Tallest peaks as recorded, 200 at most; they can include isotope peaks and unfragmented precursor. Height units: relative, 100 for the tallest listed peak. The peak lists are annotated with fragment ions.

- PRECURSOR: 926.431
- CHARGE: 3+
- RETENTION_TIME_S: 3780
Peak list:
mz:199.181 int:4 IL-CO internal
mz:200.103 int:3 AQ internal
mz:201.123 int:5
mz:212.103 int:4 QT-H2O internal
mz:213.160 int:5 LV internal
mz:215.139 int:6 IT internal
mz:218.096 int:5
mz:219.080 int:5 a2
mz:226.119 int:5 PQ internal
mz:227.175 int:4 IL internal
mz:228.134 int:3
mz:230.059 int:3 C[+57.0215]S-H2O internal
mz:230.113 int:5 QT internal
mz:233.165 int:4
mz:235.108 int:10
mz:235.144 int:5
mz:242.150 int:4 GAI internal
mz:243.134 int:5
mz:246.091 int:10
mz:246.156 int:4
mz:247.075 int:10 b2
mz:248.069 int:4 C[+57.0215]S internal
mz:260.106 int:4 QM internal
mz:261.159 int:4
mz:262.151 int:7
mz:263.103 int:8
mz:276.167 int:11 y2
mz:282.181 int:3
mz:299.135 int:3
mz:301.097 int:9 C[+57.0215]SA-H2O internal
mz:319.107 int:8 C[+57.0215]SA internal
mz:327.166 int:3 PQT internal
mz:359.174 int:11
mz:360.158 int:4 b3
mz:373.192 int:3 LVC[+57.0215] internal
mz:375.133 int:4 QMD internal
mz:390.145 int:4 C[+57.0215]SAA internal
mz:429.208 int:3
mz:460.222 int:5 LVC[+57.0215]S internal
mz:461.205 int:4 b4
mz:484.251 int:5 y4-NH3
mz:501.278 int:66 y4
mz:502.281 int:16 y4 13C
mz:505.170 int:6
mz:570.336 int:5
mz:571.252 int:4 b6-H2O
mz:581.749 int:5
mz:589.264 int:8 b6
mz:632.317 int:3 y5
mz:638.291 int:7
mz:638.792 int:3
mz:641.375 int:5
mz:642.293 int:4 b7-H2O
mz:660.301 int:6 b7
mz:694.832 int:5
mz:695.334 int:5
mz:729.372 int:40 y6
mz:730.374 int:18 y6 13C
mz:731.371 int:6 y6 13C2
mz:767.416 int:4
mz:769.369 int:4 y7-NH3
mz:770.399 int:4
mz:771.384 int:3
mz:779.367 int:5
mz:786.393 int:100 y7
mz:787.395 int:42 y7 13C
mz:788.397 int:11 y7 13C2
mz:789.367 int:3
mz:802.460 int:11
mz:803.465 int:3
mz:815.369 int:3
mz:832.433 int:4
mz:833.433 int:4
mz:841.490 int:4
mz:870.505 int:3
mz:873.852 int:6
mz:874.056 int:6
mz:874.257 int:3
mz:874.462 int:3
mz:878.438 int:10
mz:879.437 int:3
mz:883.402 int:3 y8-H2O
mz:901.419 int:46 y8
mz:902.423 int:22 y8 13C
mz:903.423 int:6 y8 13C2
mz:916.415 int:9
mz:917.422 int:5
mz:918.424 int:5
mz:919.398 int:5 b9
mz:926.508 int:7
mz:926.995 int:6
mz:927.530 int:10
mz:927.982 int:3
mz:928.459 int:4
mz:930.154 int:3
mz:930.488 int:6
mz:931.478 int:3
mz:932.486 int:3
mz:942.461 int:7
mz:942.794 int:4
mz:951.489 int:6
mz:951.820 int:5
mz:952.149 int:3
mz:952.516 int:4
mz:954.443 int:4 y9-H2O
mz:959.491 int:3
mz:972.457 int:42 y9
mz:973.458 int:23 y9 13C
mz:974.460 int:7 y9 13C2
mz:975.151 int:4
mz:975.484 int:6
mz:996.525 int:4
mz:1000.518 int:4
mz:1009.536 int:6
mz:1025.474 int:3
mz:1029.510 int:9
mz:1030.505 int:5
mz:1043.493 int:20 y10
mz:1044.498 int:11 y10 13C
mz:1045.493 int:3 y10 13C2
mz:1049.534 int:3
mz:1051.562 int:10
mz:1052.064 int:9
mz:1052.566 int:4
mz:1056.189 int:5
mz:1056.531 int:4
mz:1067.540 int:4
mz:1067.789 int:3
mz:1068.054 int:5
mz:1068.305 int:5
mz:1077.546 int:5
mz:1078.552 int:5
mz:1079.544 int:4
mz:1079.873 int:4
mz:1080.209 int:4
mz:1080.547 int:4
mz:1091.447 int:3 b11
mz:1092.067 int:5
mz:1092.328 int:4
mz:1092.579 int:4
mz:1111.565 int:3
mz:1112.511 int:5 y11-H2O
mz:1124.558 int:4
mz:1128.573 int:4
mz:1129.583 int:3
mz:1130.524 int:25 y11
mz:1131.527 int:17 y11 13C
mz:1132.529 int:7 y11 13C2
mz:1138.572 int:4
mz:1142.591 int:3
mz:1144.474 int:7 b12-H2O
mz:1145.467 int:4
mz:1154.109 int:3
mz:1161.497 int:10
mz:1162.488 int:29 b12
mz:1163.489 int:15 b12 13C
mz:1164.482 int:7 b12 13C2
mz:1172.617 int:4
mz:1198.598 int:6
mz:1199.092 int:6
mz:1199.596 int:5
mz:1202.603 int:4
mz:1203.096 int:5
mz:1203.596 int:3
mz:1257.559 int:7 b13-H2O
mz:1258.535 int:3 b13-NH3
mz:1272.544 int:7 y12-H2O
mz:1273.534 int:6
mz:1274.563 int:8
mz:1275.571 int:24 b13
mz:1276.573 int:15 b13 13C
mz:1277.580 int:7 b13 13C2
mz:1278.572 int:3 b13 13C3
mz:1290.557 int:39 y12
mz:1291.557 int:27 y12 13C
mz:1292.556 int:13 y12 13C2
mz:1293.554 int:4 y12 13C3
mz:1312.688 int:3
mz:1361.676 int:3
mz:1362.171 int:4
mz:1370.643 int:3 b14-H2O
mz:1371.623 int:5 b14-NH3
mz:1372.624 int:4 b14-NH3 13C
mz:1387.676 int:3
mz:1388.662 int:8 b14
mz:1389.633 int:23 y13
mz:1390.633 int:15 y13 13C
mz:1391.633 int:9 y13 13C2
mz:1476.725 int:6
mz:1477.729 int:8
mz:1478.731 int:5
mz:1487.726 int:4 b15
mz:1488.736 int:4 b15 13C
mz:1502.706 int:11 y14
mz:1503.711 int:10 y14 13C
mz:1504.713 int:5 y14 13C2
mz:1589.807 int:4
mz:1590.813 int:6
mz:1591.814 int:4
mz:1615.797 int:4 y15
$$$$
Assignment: N[+0.9840]MITGAAQMDGAILVC[+57.0215]SAADGPMPQTR
Estimated probability: 0.95
PTMs: deamidation on N1 and carbamidomethylation on C16
Molecular formula: C113H189N33O40S4
Intensity explained: 64%
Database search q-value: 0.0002
Source protein: Elongation factor Tu (tuf1, Q0K5Z9)
Protein positions: 91-117
Observed mass: 2776.271 Da
Residues the ladder does not order: N1-M2, G5-A6, Q8-M9, D10-G11, P24-Q25, T26-R27

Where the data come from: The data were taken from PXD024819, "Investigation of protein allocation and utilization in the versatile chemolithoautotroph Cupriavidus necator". Sample organism: Cupriavidus necator H16. The sample: strain: H16 (DSM 428); genome: GCA_000009285.2; material: whole cells; setting: chemostat steady state; medium: minimal medium, ammonium limitation (fructose carbon source); dilution rate: 0.20 per hour. The digesting enzyme was trypsin. The measurements used Q Exactive HF as the mass spectrometer and HCD for fragmentation.